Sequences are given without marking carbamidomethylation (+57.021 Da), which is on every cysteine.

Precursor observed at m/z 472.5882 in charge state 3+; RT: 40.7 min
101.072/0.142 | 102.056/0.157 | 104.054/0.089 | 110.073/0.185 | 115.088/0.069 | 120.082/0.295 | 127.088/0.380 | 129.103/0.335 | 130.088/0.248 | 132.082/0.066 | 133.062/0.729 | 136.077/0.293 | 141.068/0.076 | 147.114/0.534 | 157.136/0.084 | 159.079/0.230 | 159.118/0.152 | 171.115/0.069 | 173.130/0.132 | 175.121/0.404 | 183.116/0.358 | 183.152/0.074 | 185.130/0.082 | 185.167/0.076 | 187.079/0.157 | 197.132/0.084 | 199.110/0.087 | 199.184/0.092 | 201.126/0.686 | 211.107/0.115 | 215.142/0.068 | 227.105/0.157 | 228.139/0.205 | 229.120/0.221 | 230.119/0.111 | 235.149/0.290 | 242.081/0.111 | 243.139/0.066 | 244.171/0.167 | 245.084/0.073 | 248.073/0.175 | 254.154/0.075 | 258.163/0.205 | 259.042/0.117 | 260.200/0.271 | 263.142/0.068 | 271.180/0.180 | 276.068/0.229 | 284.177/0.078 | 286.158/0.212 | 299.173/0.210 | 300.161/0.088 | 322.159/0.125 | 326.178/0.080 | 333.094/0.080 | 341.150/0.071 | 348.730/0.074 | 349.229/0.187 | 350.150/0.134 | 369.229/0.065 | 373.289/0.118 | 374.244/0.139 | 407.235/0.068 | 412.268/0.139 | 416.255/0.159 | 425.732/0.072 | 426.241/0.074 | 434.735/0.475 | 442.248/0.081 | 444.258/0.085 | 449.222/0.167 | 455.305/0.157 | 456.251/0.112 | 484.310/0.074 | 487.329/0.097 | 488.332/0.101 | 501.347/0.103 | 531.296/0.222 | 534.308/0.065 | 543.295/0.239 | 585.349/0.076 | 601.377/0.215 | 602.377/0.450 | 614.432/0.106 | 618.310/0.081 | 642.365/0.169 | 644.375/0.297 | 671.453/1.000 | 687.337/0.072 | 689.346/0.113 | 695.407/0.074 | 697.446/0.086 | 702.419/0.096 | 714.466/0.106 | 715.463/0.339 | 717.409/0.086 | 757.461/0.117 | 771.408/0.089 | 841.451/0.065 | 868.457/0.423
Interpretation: VWYVPEVTGTHK
Probability: 99%
Formula: C67H98N16O18
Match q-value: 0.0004
Source protein: Filamin-A (FLNA, P21333)
Protein positions: 344-355
Cleavage: one end was not made by the enzyme
Order not fixed by the main ion series: V1-W2, G9-T10
Ions assigned: [(147.114, "y1"), (284.177, "y2"), (442.248, "y4"), (543.295, "y5"), (642.365, "y6"), (771.408, "y7"), (868.457, "y8"), (434.735, "y8++"), (286.158, "b2"), (449.222, "b3"), (129.103, "y1-H2O"), (130.088, "y1-NH3"), (263.142, "y5-H2O++"), (425.732, "y8-H2O++"), (258.163, "a2"), (326.178, "VPE internal"), (102.056, "imm. E"), (110.073, "imm. H"), (136.077, "imm. Y")]

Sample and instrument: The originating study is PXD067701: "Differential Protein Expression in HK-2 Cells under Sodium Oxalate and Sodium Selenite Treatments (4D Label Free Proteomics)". Derived from Homo sapiens. Peptides were generated by digestion with trypsin. Instrument: Q Exactive; fragmentation: HCD.